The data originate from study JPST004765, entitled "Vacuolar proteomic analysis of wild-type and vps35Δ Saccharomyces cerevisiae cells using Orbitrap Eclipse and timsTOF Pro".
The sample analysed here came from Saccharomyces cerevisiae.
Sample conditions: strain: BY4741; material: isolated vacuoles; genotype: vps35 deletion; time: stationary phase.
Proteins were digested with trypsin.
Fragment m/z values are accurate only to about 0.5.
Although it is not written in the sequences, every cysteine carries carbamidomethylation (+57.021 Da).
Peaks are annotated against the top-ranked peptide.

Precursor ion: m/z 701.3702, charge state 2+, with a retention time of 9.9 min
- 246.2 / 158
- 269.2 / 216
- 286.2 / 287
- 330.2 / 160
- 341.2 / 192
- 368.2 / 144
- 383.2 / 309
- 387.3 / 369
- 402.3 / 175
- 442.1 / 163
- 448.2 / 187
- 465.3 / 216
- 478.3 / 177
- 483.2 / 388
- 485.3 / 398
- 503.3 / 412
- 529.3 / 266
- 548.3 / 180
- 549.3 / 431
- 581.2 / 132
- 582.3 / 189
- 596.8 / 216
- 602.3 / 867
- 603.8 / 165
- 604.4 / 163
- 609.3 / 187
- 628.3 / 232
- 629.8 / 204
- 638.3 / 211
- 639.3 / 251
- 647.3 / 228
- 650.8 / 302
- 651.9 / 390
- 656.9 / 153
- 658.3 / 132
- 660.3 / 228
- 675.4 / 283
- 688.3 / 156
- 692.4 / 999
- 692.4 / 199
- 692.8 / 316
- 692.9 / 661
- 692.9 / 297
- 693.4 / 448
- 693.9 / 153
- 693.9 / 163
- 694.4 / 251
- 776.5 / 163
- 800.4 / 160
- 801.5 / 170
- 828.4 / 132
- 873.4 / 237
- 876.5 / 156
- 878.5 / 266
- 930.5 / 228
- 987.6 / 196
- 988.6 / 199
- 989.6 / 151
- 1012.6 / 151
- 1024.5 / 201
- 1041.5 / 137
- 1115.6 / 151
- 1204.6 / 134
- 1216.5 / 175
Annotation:
503.3,y4
604.4,y5
675.4,y6
776.5,y7
873.4,y8
930.5,y9
987.6,y10
602.3,y12++
651.9,y13++
286.2,b3
529.3,b6
1012.6,b11
387.3,a4
485.3,y4-H2O or y10-H2O++
692.4,prec-H2O++
Call: VVSEGGPTATIQSR
Confidence in the match: near certain, 99%
Formula: C58H100N18O22
Precursor error: -0.1 ppm
Matched intensity: 34%
Bonds covered: 11 of 13
Taxon: Saccharomyces cerevisiae
Neutral mass: 1400.726 Da
Peptide ends: one end was not made by the enzyme